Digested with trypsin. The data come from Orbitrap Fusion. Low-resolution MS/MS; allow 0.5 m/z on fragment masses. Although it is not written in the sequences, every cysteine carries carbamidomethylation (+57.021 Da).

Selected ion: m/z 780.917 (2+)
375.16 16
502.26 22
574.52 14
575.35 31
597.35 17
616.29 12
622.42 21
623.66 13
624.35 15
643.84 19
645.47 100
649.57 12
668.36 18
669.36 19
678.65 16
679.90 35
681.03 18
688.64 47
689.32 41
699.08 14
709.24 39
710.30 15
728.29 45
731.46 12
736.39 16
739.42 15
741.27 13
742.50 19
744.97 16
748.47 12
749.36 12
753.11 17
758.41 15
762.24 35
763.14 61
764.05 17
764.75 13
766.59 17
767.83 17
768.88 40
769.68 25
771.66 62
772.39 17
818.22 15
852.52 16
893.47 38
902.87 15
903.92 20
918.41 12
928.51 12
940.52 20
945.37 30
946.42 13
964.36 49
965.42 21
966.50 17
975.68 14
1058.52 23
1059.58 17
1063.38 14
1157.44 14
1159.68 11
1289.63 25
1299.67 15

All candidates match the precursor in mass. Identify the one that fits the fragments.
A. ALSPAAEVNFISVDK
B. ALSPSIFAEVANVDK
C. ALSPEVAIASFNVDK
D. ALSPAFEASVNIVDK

Candidate C. Number of matched b and y ions: 6 for A, 5 for B, 13 for C and 5 for D.

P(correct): 0.99
Fragment annotation: y5 622.42 | y6 +S 709.24 | y8 +IA 893.47 | y9 +A 964.36 | y10 +V 1063.38 | y12 +PE 1289.63 | y12^2 645.47 | y13^2 +S 688.64 | b6 597.35 | b7 +A 668.36 | b9 +IA 852.52 | b13 1299.67 | prec-H2O^2 771.66 | y6+i 710.30 | y9+i 965.42